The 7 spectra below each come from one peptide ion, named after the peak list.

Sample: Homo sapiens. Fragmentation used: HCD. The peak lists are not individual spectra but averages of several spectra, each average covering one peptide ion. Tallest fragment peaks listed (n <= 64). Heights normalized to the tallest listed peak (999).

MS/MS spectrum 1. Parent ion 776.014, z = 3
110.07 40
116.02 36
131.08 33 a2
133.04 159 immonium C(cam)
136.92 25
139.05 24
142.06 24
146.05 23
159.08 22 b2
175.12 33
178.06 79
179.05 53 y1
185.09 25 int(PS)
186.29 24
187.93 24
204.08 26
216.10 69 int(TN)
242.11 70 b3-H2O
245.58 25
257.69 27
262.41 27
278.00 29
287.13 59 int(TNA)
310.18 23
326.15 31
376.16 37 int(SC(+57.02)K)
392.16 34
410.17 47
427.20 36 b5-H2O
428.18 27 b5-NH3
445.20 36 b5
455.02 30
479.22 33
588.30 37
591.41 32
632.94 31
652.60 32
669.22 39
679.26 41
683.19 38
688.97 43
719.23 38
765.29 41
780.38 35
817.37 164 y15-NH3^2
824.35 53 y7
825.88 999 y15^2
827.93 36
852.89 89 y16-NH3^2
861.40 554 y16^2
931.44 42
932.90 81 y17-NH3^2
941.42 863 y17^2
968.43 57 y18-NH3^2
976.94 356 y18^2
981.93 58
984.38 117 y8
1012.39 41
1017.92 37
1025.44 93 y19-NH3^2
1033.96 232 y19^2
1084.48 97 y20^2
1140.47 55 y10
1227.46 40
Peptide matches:
* GTTNAC(+57.02)APSARVGVC(+57.02)GGSC(+57.02)KRC(+57.02) 0.99
Mods: carbamidomethylation on C6, carbamidomethylation on C15, carbamidomethylation on C19 and carbamidomethylation on C22
Source protein: Keratin, type II cuticular Hb6 (KRT86, O43790)
Organism: Homo sapiens
Order not fixed by the main ion series: G1-T2, P8-V12, G13-V14, G16-R21

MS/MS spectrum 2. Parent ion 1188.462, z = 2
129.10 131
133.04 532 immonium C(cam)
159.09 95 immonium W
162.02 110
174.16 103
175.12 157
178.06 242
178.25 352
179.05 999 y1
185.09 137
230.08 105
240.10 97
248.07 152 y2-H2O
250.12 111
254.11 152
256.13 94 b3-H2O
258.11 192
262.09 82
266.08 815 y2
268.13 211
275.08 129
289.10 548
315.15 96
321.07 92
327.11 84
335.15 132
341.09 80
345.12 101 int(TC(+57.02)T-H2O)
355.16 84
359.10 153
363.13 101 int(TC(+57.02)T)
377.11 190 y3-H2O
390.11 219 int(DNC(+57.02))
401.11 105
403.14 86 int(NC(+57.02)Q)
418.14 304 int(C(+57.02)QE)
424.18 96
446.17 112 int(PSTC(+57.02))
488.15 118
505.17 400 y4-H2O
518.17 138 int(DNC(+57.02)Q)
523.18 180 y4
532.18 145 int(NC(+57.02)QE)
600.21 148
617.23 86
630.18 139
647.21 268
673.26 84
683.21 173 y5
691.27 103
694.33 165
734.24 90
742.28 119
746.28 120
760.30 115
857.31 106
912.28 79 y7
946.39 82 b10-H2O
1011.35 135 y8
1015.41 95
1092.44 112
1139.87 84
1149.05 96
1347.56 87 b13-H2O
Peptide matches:
* VSSPSTC(+57.02)TGSSWQVDNC(+57.02)QESC(+57.02) 0.90
Mods: carbamidomethylation on C7, carbamidomethylation on C17 and carbamidomethylation on C21
Source protein: Keratin-associated protein 10-8 (KRTAP10-8, P60410)
Organism: Homo sapiens
Order not fixed by the main ion series: V1-Q13, D15-N16, Q18-E19

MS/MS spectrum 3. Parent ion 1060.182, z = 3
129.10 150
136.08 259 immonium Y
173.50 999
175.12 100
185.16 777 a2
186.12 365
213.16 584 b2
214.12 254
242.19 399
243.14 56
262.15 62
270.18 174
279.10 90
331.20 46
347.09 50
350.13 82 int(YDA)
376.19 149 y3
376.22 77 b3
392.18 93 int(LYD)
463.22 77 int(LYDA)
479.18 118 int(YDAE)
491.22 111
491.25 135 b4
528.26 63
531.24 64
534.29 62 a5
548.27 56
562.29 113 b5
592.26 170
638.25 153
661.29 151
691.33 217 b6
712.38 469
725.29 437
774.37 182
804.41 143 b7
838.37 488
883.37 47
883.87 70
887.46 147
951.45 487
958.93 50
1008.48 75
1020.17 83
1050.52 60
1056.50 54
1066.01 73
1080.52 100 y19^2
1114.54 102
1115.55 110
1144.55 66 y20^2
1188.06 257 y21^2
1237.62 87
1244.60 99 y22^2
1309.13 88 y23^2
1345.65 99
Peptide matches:
* VLYDAEISQIHQSVTDTNVILSM(+15.99)DNSRN 0.90
Mods: oxidation on M23
Source protein: Keratin, type II cytoskeletal 2 epidermal (KRT2, P35908)
Organism: Homo sapiens
Order not fixed by the main ion series: V1-L2, I10-N25, S26-N28

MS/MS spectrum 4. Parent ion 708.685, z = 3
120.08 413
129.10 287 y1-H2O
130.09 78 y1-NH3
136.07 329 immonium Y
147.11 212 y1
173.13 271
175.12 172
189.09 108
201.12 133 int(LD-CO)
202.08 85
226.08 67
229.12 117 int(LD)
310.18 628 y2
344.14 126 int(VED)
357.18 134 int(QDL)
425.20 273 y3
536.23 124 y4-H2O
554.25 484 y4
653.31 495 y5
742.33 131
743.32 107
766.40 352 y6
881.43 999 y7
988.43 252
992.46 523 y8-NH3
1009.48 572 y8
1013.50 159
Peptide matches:
* RLDSELRNMQDLVEDYK 0.99
Mods: none
Source protein: Keratin, type II cytoskeletal 72 (KRT72, Q14CN4)
Organism: Homo sapiens
Order not fixed by the main ion series: R1-M9

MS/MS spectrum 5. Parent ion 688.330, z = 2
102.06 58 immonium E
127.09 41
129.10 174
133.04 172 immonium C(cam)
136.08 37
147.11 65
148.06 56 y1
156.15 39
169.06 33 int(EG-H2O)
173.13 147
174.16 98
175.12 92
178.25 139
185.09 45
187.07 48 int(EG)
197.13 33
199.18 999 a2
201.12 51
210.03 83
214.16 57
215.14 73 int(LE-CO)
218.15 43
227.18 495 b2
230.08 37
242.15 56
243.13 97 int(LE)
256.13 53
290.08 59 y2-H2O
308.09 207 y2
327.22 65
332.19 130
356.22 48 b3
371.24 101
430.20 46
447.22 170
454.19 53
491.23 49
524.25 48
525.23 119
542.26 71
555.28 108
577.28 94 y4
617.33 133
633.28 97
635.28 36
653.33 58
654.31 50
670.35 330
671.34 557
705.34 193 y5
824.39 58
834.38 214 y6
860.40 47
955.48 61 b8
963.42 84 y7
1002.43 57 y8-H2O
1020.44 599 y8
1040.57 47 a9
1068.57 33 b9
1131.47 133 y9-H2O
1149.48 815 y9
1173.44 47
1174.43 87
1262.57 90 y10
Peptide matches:
* LLEGEEQRLC(+57.02)E 0.99
Mods: carbamidomethylation on C10
Order not fixed by the main ion series: none

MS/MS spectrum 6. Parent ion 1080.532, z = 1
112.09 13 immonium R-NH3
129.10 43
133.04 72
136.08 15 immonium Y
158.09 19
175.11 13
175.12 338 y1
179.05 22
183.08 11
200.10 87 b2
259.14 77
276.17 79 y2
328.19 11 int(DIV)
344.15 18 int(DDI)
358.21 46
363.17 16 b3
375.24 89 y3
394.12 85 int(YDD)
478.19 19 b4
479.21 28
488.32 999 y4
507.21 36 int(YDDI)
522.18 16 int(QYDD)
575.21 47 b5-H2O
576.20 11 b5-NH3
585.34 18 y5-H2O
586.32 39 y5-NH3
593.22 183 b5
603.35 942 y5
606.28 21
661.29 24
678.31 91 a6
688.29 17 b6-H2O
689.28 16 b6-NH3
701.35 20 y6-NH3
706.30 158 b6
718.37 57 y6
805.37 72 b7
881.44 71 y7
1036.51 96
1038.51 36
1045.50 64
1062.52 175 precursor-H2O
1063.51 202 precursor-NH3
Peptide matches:
* AQYDDIVTR 0.99
Mods: none
Order not fixed by the main ion series: A1-Q2

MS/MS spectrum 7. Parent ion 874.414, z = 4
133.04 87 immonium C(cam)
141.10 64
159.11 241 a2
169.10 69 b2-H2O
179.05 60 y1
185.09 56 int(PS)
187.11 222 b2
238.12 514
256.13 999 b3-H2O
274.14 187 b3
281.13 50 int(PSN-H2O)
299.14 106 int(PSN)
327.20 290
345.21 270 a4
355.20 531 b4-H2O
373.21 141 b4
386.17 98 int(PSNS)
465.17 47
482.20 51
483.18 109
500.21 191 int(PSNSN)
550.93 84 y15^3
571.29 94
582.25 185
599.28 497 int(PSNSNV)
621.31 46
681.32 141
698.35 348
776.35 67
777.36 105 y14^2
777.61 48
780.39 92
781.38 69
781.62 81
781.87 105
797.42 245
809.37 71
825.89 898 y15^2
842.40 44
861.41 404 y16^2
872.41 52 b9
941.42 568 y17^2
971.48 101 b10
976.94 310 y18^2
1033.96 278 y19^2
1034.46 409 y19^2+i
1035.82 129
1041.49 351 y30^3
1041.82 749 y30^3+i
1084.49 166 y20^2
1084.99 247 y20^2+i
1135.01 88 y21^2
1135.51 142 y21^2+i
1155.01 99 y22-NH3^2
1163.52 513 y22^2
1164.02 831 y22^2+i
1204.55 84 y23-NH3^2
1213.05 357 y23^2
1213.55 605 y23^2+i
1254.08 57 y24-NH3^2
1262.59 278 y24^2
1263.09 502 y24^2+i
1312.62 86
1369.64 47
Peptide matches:
* VSSVPSNSNVVVGTTNAC(+57.02)APSARVGVC(+57.02)GGSC(+57.02)KRC(+57.02) 0.99
Mods: carbamidomethylation on C18, carbamidomethylation on C27, carbamidomethylation on C31 and carbamidomethylation on C34
Source protein: Keratin, type II cuticular Hb6 (KRT86, O43790)
Organism: Homo sapiens
Order not fixed by the main ion series: V1-S2, P5-N9, S21-R33